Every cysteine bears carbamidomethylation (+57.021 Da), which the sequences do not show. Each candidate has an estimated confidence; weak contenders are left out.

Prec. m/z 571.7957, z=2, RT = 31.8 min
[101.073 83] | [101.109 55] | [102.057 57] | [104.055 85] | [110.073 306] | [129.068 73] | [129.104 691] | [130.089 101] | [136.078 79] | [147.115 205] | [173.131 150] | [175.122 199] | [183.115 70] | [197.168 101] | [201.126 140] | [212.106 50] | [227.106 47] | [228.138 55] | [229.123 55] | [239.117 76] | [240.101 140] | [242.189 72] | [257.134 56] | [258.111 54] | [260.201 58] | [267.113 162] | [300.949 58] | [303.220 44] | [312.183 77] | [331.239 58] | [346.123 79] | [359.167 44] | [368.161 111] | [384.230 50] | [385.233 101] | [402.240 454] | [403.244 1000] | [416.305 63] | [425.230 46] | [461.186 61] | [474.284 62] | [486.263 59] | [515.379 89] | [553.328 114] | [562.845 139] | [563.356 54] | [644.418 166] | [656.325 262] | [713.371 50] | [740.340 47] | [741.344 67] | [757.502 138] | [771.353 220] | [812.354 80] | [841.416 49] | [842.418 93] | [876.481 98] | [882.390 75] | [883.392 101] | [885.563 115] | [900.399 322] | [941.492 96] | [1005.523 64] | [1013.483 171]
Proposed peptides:
1. HESETIDALK (prob. 0.99)
Modifications: none
Explained intensity: 27%
Bond coverage: 5 of 9
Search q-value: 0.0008
Species: Brochothrix thermosphacta
Order taken from the database: S3-D7
Peak assignments: 147.115: y1 | 260.201: y2 | 331.239: y3 | 876.481: y8 | 1005.523: y9 | 267.113: b2 | 812.354: b7 | 883.392: b8 | 129.104: y1-H2O | 130.089: y1-NH3 | 242.189: y2-H2O | 239.117: a2 | 101.109: immonium K | 102.057: immonium E | 110.073: immonium H
Looks chimeric with: EQQLEVIKR (2+), giving 175.122: y1 | 258.111: b2 | 303.220: y2 | 416.305: y3 | 644.418: y5 | 757.502: y6 | 885.563: y7

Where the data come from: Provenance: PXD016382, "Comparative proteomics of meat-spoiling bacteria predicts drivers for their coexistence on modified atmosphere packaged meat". Experimental condition: material: bacterial cells; medium: meat simulation medium; time: exponential growth phase. Protease for the digest: trypsin. Setup: Q Exactive HF-X, HCD.